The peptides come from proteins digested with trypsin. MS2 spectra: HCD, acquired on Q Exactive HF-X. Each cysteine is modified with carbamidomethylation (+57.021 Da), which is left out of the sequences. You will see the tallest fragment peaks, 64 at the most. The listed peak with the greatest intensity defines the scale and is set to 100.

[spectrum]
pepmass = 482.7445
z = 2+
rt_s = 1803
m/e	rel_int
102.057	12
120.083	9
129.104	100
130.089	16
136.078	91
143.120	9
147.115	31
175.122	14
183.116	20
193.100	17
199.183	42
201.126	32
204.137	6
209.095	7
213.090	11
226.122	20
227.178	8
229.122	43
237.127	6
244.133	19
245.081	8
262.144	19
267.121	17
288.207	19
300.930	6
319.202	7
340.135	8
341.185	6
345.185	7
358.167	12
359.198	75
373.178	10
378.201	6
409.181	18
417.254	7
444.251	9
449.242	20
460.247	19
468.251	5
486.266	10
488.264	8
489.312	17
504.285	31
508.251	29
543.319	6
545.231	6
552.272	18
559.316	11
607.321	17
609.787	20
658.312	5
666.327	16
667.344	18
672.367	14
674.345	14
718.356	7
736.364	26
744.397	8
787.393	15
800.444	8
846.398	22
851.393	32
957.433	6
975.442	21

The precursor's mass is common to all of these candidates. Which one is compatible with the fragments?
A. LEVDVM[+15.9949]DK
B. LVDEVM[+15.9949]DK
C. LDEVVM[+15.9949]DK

C
Matching the b and y ions to the spectrum gives 5 for A, 5 for B and 9 for C.

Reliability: 0.99
Peak identities:
147.115  y1 +K
262.144  y2 +D
409.181  y3 +M[+15.9949]
508.251  y4 +V
607.321  y5 +V
736.364  y6 +E
851.393  y7 +D
229.122  b2 +LD
358.167  b3 +E
129.104  y1-H2O
130.089  y1-NH3
244.133  y2-H2O
444.251  y4-CH4SO
543.319  y5-CH4SO
672.367  y6-CH4SO
718.356  y6-H2O
787.393  y7-CH4SO
201.126  a2
102.057  imm. E